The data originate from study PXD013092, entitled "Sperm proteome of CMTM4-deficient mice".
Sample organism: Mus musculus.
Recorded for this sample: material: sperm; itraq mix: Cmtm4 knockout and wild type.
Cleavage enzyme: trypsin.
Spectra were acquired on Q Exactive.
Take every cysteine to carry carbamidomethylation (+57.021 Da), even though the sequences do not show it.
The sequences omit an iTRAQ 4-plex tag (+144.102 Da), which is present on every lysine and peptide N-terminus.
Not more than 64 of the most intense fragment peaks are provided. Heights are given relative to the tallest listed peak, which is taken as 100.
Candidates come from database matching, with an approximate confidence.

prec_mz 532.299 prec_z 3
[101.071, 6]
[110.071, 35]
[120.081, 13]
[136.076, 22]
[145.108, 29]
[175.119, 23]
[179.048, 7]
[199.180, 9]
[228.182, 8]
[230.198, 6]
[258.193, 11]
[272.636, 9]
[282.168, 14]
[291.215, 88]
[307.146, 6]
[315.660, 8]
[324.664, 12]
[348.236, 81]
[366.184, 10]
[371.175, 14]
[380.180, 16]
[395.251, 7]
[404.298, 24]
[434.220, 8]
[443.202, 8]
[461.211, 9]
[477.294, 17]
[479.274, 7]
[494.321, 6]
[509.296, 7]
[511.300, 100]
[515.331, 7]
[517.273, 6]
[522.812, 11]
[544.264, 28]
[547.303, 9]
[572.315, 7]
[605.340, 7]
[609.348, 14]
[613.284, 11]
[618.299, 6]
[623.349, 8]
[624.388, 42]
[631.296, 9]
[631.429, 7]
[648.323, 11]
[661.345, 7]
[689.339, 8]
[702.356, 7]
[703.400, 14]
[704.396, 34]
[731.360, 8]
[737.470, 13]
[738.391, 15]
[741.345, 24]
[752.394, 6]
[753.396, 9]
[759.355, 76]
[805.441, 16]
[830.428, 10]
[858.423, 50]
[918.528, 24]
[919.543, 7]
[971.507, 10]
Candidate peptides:
  HFDSQVIIYGK (very high)
Mods: only the fixed ones
Elemental formula: C69[13C]6H115N17[15N]2O19
Cleavages seen: 9 of 10
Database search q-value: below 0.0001
Protein match: Phosphatidylinositol-3-phosphatase SAC1 (Sacm1l, Q9EP69)
Species: Mus musculus
Peak assignments:
- y3, 511.300
- y1, 291.215
- y2, 348.236
- b5, 759.355
- b6, 858.423
- y4, 624.388
- immonium H, 110.071
- tag ion, 145.108
- b3, 544.264
- b5-18, 741.345
- immonium Y, 136.076
- b5^2, 380.180
- b5-18^2, 371.175
- b1, 282.168
- y5, 737.470
- immonium F, 120.081
- b4-18, 613.284
- b7, 971.507
- a6, 830.428
- b4, 631.296
- b3^2, 272.636
- a5, 731.360
- immonium Q, 101.071
- b4-18^2, 307.146